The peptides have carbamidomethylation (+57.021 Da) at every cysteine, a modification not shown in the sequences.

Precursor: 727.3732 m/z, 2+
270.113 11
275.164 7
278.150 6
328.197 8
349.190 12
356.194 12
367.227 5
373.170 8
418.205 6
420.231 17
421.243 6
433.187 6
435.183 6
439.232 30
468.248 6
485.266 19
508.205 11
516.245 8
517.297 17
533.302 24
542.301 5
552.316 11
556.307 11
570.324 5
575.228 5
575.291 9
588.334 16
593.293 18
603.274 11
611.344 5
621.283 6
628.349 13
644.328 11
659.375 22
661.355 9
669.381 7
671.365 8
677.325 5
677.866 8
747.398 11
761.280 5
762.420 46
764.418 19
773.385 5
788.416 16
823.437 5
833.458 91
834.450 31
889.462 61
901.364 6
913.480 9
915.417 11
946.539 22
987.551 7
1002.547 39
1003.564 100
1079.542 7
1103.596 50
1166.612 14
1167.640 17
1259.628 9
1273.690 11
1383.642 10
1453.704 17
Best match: ASEYGLATQIAAMK (0.99)
PTMs: none; Chemical formula: C63H104N16O21S; Monoisotopic mass: 1452.7283 Da; Precursor error: +2.5 ppm; Intensity explained: 39%; Backbone bonds with an ion: 9 of 13; Source protein: Dipeptidyl-peptidase (SAMN05444388_103407, A0A1M5LBB3); Order not shown by the fragments: A1-E3, T8-Q9, M13-K14
Annotated peaks: {"1003.564": "y10", "833.458": "y8", "762.420": "y7", "533.302": "y5", "946.539": "y9", "593.293": "a6", "420.231": "y4", "1166.612": "y11", "349.190": "y3", "603.274": "b6-H2O", "270.113": "b3-H2O", "508.205": "b5", "575.291": "y11-NH3++", "278.150": "y2", "621.283": "b6"}

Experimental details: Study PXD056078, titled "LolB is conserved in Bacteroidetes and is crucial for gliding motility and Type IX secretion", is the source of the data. Species: Flavobacterium johnsoniae. The protease used was trypsin. Instrument: timsTOF Pro.